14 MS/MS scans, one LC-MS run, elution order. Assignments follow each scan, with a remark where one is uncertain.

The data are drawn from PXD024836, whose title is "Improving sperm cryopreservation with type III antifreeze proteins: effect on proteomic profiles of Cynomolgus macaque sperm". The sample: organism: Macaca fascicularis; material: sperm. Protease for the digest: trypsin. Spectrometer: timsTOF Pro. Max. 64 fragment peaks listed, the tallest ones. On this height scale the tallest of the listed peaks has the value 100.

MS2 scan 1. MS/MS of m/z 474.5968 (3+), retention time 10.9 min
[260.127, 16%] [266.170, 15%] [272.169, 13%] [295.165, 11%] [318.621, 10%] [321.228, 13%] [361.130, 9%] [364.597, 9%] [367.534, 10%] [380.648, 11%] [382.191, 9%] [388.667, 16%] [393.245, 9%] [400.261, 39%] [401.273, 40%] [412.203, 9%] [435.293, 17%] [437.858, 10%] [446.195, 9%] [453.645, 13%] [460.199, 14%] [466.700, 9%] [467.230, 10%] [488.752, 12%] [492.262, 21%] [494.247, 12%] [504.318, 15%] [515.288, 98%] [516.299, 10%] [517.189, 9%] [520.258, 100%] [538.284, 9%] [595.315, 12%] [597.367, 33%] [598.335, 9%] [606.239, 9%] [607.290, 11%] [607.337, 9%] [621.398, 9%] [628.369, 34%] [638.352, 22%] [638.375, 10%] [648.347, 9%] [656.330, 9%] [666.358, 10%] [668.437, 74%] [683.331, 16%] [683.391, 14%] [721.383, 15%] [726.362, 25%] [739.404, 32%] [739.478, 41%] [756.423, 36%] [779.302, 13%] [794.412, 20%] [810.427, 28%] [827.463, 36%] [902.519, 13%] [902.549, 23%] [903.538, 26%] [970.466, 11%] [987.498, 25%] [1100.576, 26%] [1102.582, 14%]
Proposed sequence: unassigned

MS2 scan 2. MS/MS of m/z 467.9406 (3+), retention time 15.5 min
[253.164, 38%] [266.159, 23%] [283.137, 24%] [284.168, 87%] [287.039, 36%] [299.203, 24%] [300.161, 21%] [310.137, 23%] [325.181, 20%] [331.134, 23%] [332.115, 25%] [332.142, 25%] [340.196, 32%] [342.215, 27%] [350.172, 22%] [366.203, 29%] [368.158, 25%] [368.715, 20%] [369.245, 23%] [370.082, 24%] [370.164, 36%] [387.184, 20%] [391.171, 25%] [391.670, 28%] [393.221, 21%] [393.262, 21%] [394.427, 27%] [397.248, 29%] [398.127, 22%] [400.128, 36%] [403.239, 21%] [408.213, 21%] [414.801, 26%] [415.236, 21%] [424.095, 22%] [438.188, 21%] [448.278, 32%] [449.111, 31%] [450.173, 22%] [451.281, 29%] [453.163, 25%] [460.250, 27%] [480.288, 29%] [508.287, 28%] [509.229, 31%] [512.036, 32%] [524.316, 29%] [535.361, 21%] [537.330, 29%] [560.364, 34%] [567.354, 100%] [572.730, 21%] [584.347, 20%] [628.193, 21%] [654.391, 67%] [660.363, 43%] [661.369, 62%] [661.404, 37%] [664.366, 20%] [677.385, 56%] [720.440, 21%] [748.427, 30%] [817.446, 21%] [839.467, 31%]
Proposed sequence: [-18.0106]-ELLKPNASVALHK
Posterior probability: 45%
Runners-up: -
Assigned peaks: 266.159 -> y2-H2O, 283.137 -> int PNA, 284.168 -> y2, 340.196 -> int KPN, 366.203 -> b7-NH3(2+), 397.248 -> y3, 448.278 -> b4-H2O, 460.250 -> y9-NH3(2+), 567.354 -> y5, 654.391 -> y6, 660.363 -> b6-NH3, 677.385 -> b6, 748.427 -> b7, 817.446 -> b8-H2O, 839.467 -> y8

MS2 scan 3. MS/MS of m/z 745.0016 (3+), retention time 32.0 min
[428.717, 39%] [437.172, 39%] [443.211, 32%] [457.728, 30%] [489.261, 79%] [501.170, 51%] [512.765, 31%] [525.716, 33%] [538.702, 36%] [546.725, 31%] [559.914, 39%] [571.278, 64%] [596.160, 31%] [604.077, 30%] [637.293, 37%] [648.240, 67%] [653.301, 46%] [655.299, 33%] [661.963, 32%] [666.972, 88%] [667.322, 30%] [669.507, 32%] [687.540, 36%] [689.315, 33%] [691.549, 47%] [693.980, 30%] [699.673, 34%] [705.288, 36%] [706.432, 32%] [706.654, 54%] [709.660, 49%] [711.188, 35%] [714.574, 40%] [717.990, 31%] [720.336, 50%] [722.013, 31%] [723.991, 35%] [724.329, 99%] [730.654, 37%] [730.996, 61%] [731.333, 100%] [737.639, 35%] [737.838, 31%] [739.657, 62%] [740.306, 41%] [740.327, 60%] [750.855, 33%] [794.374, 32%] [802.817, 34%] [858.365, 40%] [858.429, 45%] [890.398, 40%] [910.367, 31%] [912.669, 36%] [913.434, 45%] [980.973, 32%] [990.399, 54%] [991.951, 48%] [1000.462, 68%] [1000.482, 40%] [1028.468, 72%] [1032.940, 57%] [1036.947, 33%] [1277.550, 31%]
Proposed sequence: SM[+15.9949]HEFSAK[+43.0058]DIDGHMVNLDK
Posterior probability: 35%
Runners-up: -
Assigned peaks: 428.717 -> y7(2+), 437.172 -> b4-CH4SO, 489.261 -> y4, 501.170 -> b4, 546.725 -> b9(2+), 571.278 -> y10(2+), 648.240 -> b5, 666.972 -> y17(3+), 913.434 -> y8, 1028.468 -> y9

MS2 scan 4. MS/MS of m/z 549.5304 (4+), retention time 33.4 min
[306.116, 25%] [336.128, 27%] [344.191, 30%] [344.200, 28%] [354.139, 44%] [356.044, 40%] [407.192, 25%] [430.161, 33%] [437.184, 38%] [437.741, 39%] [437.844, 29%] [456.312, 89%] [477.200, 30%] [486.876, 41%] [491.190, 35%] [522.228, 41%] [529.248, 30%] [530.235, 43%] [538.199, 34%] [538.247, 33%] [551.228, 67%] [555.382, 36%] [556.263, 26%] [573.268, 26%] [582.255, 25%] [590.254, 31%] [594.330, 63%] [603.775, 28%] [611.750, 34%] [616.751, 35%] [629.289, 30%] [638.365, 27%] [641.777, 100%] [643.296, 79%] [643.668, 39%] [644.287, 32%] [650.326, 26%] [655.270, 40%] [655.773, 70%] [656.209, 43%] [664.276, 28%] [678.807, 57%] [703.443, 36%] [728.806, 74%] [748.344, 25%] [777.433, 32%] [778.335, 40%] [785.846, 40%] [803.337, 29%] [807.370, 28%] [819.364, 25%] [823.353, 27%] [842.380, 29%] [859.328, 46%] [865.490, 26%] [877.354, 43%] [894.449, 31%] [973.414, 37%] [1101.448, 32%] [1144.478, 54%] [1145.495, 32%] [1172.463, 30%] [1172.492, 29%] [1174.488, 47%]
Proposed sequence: AISHEHSPS[-18.0106]DLEAHFVPLVK
Posterior probability: 10%
Runners-up: AISHEHSPSD[-18.0106]LEAHFVPLVK - 10%; AISHEHS[-18.0106]PSDLEAHFVPLVK - 10%
Assigned peaks (top candidate): 456.312 -> y4, 522.228 -> b10(2+), 538.247 -> b5, 555.382 -> y5, 643.296 -> b12(2+), 678.807 -> b13(2+)

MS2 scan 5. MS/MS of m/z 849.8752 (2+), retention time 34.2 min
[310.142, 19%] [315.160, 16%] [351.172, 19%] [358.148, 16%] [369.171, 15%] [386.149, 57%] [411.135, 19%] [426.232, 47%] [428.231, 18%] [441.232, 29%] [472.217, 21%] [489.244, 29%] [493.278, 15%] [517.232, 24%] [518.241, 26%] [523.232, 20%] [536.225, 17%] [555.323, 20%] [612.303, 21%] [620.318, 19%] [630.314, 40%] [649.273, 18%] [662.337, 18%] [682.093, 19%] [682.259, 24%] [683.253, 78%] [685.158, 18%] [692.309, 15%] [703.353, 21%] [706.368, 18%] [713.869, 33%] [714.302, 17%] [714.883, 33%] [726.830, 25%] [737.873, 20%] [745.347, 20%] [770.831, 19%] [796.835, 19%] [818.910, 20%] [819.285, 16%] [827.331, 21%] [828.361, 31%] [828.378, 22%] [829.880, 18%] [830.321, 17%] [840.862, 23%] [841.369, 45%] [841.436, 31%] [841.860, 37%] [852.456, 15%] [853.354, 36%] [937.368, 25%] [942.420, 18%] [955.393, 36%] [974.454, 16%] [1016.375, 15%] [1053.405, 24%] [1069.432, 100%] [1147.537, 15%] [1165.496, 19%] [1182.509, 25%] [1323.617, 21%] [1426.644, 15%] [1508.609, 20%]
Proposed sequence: ANSMLLDTK[+43.0058]C[+57.0215]MDTR
Posterior probability: 40%
Runners-up: -
Assigned peaks: 386.149 -> b4-H2O, 489.244 -> a5, 517.232 -> b5, 612.303 -> b6-H2O, 630.314 -> b6, 682.259 -> y5, 745.347 -> b7, 828.378 -> b8-H2O, 840.862 -> precursor-H2O(2+), 841.369 -> precursor-NH3(2+), 853.354 -> y6, 937.368 -> y7-NH3, 1069.432 -> y8, 1165.496 -> y9-NH3, 1182.509 -> y9, 1426.644 -> y11

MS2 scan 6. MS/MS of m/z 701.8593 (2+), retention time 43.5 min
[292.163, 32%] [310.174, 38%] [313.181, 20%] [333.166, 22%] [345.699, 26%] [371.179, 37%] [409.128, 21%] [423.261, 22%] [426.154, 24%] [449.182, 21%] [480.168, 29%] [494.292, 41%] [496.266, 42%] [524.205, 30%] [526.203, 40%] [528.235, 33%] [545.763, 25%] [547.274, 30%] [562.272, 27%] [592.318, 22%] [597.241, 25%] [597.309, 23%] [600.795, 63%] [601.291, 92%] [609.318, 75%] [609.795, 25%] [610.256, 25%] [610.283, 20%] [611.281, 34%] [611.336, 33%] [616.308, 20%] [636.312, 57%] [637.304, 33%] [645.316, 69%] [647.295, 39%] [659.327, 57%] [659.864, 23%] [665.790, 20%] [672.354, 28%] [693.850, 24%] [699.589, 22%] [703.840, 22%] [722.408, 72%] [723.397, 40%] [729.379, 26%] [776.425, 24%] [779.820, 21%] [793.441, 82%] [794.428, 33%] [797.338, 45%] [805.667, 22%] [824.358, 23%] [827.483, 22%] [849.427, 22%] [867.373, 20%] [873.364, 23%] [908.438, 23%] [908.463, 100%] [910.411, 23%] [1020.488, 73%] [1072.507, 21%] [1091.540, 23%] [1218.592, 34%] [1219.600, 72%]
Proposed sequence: LAQAQ[-17.0265]DALDALYK
Posterior probability: 60%
Runners-up: LAQ[-17.0265]AQDALDALYK - 10%
Assigned peaks (top candidate): 292.163 -> y2-H2O, 310.174 -> y2, 313.181 -> b3, 423.261 -> y3, 494.292 -> y4, 545.763 -> y10(2+), 600.795 -> y11-H2O(2+), 601.291 -> y11-NH3(2+), 609.318 -> y5, 609.795 -> y11(2+), 610.283 -> b6, 636.312 -> y12-H2O(2+), 645.316 -> y12(2+), 722.408 -> y6, 776.425 -> y7-NH3, 793.441 -> y7, 908.463 -> y8, 1072.507 -> y10-H2O, 1218.592 -> y11

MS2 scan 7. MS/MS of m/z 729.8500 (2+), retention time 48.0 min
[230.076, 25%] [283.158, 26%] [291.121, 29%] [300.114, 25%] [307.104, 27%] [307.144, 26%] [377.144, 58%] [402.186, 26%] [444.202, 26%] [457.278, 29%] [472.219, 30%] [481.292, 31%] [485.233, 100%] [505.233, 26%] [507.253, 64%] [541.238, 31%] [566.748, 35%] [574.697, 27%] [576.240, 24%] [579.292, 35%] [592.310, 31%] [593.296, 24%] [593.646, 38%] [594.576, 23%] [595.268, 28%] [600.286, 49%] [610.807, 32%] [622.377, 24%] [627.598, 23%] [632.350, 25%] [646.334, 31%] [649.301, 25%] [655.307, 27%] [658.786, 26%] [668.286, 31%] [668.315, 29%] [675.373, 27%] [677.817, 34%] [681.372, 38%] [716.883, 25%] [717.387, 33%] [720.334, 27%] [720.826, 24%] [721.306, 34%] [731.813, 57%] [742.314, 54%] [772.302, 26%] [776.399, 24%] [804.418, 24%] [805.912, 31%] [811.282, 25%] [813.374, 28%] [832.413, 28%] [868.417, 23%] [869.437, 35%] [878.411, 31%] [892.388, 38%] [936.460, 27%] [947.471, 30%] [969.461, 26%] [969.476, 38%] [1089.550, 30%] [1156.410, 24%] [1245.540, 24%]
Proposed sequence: NDFLHDPLSLC[+57.0215]K
Posterior probability: 99%
Runners-up: -
Explained intensity: 22%
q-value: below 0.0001
Order not shown by the fragments: N1-D2, P7-L8, S9-L10, C11-K12
Assigned peaks: 230.076 -> b2, 307.144 -> y2, 377.144 -> b3, 472.219 -> b4-H2O, 485.233 -> y8(2+), 507.253 -> y4, 717.387 -> y6, 742.314 -> b6, 832.413 -> y7, 969.476 -> y8

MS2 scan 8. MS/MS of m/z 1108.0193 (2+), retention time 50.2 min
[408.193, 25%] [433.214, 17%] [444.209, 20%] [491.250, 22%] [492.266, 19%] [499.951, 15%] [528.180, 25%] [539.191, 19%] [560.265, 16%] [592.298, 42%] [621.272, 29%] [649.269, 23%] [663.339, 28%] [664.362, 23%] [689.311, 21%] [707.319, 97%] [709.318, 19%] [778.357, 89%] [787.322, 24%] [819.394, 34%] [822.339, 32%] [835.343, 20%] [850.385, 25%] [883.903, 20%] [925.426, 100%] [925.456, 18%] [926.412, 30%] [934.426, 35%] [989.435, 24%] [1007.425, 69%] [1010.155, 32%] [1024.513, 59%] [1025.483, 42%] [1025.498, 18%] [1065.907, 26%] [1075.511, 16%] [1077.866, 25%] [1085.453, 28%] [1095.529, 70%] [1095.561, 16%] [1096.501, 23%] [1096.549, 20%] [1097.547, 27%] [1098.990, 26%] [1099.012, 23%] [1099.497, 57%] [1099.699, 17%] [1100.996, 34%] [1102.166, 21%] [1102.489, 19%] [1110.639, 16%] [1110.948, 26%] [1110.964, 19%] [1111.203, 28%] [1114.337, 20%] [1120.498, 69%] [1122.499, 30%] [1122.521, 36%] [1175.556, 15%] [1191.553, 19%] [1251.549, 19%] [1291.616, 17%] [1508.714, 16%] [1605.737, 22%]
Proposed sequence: AYLTEEN[+0.9840]GQIAVFDATNTTR
Posterior probability: 95%
Runners-up: -
Explained intensity: 50%
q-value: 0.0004
Order not shown by the fragments: A1-L3, G8-Q9, N17-R20
Assigned peaks: 491.250 -> y4, 560.265 -> b5-H2O, 592.298 -> y5, 663.339 -> y6, 689.311 -> b6-H2O, 707.319 -> b6, 778.357 -> y7, 819.394 -> y15(2+), 822.339 -> b7, 883.903 -> y16(2+), 925.426 -> y8, 934.426 -> y17(2+), 1007.425 -> b9, 1024.513 -> y9, 1095.529 -> y10, 1099.012 -> precursor-H2O(2+), 1099.497 -> precursor-NH3(2+), 1102.489 -> b10-H2O, 1120.498 -> b10, 1191.553 -> b11, 1508.714 -> y14, 1605.737 -> b15-H2O

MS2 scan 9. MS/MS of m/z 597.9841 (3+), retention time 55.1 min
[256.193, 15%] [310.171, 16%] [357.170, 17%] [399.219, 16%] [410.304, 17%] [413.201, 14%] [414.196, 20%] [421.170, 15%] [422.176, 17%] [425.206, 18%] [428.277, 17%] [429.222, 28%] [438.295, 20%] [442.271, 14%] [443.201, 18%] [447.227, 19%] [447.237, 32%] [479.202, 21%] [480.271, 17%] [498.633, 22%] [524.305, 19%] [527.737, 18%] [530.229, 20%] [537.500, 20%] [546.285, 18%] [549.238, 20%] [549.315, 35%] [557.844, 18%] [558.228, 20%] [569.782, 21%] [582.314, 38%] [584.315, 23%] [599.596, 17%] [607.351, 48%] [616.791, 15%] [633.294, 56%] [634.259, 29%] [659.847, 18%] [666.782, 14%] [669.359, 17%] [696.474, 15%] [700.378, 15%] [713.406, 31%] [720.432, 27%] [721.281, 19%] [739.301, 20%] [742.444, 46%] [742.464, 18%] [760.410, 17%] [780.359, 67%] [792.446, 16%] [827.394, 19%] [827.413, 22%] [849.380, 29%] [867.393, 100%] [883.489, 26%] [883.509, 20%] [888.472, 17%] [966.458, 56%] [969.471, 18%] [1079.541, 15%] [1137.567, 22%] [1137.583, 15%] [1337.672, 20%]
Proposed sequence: LQTISIGLVSFGEHYK
Posterior probability: 45%
Runners-up: LQTLSIGLVSFGEHYK - 45%
Assigned peaks (top candidate): 310.171 -> y2, 421.170 -> int SFGE, 429.222 -> y3-H2O, 447.237 -> y3, 633.294 -> y5, 659.847 -> y12-H2O(2+), 713.406 -> b7, 780.359 -> y6, 849.380 -> y7-H2O, 867.393 -> y7, 966.458 -> y8, 1079.541 -> y9

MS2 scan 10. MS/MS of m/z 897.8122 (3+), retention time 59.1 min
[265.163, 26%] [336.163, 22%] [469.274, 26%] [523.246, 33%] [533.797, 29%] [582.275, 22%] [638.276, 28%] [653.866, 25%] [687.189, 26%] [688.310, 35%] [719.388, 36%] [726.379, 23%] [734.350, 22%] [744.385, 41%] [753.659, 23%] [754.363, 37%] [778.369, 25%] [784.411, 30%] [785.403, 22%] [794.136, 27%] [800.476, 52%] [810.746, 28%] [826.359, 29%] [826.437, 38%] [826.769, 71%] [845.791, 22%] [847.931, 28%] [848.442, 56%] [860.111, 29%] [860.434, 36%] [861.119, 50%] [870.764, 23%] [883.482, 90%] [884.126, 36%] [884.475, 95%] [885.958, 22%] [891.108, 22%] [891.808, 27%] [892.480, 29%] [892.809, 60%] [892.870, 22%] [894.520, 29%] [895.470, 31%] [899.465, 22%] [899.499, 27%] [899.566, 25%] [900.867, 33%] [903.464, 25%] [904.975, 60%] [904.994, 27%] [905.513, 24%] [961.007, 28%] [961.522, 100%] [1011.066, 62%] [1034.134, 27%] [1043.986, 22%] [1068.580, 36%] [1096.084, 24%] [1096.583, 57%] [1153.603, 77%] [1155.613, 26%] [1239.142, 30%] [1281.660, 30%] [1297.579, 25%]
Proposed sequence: LTK[+43.0058]DGNVLLQEMQIQHPTASLIAK
Posterior probability: 40%
Runners-up: -
Assigned peaks: 336.163 -> int HPT, 469.274 -> y9(2+), 653.866 -> y12(2+), 719.388 -> y13(2+), 754.363 -> b7-NH3, 800.476 -> y8, 826.437 -> y22(3+), 826.769 -> y22(3+) isotope, 847.931 -> y15(2+), 860.111 -> y23(3+), 884.475 -> b8, 891.808 -> precursor-H2O(3+), 895.470 -> y16-H2O(2+), 961.007 -> y17(2+), 1096.084 -> y20(2+), 1096.583 -> y20(2+) isotope, 1153.603 -> y21(2+), 1239.142 -> y22(2+)

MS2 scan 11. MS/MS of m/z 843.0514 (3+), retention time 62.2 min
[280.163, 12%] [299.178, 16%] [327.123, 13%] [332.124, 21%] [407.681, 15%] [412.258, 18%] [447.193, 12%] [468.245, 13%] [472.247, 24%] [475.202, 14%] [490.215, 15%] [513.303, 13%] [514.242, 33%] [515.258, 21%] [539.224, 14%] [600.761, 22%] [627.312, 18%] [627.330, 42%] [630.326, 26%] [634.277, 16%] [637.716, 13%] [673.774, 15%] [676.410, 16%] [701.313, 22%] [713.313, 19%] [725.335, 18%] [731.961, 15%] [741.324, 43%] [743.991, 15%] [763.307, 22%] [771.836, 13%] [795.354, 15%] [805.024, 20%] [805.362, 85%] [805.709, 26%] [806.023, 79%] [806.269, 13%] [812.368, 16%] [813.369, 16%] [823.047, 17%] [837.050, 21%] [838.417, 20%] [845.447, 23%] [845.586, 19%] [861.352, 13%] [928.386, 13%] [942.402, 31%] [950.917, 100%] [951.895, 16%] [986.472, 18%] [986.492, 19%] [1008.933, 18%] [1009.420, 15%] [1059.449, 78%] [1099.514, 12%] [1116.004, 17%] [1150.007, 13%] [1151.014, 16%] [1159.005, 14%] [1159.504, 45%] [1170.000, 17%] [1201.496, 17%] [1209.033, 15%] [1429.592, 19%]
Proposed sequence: IPSITDPNFINNC[+57.0215]LDAHN[+0.9840]EWR
Posterior probability: 75%
Runners-up: -
Assigned peaks: 280.163 -> b3-H2O, 627.330 -> b6, 771.836 -> y12(2+), 795.354 -> y6-H2O, 805.362 -> y20(3+), 837.050 -> precursor-H2O(3+), 928.386 -> y7, 942.402 -> y15-NH3(2+), 950.917 -> y15(2+), 1150.007 -> y19-H2O(2+), 1159.005 -> y19(2+), 1201.496 -> y9, 1429.592 -> y11

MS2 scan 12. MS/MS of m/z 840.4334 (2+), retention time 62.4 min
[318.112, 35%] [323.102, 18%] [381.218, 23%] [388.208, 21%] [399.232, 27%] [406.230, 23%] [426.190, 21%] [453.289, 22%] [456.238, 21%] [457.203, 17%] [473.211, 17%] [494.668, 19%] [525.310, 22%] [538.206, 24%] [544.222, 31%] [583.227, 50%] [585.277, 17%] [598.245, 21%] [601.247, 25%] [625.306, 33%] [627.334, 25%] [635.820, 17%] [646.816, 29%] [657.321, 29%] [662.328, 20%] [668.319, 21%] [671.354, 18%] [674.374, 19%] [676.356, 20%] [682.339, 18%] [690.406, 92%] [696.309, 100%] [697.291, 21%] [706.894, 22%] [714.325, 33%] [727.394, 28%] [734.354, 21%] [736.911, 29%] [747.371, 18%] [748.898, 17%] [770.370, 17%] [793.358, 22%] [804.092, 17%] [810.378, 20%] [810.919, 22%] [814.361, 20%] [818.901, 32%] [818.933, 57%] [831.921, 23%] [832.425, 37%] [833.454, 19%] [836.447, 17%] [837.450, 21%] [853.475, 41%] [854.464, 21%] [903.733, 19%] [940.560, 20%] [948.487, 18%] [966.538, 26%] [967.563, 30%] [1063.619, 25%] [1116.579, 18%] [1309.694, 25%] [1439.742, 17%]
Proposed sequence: ELEDNLLYK[+43.0058]LSATK
Posterior probability: 35%
Runners-up: -
Assigned peaks: 406.230 -> y4, 583.227 -> b5-H2O, 601.247 -> b5, 690.406 -> y6, 696.309 -> b6-H2O, 697.291 -> b6-NH3, 714.325 -> b6, 810.378 -> b7-NH3, 831.921 -> precursor-NH3(2+), 832.425 -> precursor-NH3(2+) isotope, 836.447 -> y7-NH3, 853.475 -> y7

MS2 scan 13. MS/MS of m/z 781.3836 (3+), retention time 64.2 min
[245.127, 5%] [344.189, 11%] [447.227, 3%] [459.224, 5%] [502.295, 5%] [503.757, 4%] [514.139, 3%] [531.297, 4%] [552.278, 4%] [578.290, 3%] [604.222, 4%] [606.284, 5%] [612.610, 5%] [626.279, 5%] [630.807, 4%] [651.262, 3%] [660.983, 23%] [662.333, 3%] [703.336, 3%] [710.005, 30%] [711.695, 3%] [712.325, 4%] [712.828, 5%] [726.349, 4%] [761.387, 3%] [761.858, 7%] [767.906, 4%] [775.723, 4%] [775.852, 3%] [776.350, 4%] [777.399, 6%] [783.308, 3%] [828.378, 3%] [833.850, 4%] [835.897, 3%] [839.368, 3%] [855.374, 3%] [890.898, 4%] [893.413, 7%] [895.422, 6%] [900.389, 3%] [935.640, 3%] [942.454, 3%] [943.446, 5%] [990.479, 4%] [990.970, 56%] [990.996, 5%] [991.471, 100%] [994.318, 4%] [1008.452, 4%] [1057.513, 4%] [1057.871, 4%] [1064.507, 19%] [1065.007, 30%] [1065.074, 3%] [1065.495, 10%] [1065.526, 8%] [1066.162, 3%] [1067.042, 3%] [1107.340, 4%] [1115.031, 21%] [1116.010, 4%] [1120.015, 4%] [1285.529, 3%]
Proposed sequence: ITFPVDFVTADKFDEN[+0.9840]AQVGK
Posterior probability: 85%
Runners-up: -
Explained intensity: 63%
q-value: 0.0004
Order not shown by the fragments: V5-F7, T9-A10, D11-K12, F13-N16, A17-K21
Assigned peaks: 344.189 -> b3-H2O, 502.295 -> y5, 626.279 -> y11(2+), 660.983 -> y18(3+), 703.336 -> y13-H2O(2+), 710.005 -> y19(3+), 712.325 -> y13(2+), 712.828 -> y13(2+) isotope, 761.858 -> y14(2+), 775.723 -> precursor-NH3(3+), 942.454 -> y17(2+), 990.970 -> y18(2+), 991.471 -> y18(2+) isotope, 1008.452 -> y9, 1064.507 -> y19(2+), 1065.007 -> y19(2+) isotope, 1115.031 -> y20(2+)

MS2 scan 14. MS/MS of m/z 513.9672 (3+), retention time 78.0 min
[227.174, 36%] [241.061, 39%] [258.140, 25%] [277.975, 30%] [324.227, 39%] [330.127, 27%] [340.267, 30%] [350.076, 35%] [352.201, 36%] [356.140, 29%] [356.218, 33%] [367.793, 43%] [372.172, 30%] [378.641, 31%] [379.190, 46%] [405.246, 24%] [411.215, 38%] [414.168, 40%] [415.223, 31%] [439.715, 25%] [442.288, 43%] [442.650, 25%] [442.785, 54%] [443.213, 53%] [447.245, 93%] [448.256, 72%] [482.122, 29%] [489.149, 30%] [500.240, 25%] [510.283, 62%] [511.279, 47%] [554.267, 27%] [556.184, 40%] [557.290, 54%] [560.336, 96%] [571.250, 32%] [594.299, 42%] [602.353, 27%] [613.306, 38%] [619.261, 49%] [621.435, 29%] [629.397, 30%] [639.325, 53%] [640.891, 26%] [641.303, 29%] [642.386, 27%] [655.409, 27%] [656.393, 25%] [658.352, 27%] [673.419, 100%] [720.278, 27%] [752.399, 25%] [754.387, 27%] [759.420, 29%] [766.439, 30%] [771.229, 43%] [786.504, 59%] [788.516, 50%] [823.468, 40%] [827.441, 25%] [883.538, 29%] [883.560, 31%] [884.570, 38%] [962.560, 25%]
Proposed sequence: LAEELTPLILATQK
Posterior probability: 85%
Runners-up: -
Explained intensity: 31%
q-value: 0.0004
Order not shown by the fragments: L1-E4, L5-T6, A11-K14
Assigned peaks: 258.140 -> y2-NH3, 324.227 -> int PLI, 330.127 -> int AEE, 372.172 -> int EEL, 442.288 -> y8(2+), 443.213 -> b4, 447.245 -> y4, 560.336 -> y5, 639.325 -> b6-H2O, 655.409 -> y6-H2O, 656.393 -> y6-NH3, 673.419 -> y6, 754.387 -> b7, 786.504 -> y7, 883.560 -> y8, 962.560 -> b9-H2O